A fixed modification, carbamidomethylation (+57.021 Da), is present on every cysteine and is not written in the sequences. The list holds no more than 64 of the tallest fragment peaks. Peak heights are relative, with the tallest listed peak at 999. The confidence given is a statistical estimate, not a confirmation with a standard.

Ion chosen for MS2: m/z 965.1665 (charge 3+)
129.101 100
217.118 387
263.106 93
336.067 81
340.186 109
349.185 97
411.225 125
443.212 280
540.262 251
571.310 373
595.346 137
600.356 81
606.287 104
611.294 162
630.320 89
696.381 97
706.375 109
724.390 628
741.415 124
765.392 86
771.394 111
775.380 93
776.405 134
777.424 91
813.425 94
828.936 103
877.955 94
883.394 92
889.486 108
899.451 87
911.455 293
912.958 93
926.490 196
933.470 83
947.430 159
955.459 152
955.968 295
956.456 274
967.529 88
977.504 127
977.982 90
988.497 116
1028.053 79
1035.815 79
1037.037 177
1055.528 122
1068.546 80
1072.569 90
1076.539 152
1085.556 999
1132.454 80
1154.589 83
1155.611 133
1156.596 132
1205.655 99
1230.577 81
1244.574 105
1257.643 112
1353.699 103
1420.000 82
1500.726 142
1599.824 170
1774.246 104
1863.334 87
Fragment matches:
m/z 217.118: y2 +PT
m/z 443.212: y4 +PE
m/z 571.310: y5 +K
m/z 741.415: y7 +AV
m/z 926.490: y9 +GQ
m/z 1055.528: y10 +E
m/z 1156.596: y11 +T
m/z 1257.643: y12 +T
m/z 911.455: y18++
m/z 988.497: y20++ +PG
m/z 1037.037: y21++ +P
m/z 1085.556: y22++ +P
m/z 595.346: b6
m/z 724.390: b7 +E
m/z 1072.569: b11
m/z 1353.699: b14 +PPS
m/z 1076.539: y22-H2O++
m/z 706.375: b7-H2O
m/z 340.186: internal PLE
m/z 349.185: internal PPPG
m/z 411.225: internal PLEA
ID: ALPLEAEPPPGPPSPSVTTEGQAVKPEPT
Match confidence: 99%
Formula: C129H205N31O44; Calculated mass: 2892.4757 Da; Mass error: +0.7 ppm; Share of listed intensity explained: 50%; Bond coverage: 14 of 28; Measured neutral mass: 2892.478 Da; Order not fixed by the main ion series: A1-A6, P10-G11, P12-S14, P15-V17, G21-Q22, A23-V24, P26-E27, P28-T29

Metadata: Sample details: run type: standard. Precursors were fragmented using HCD. No biological sample was used; the peptides were synthesised.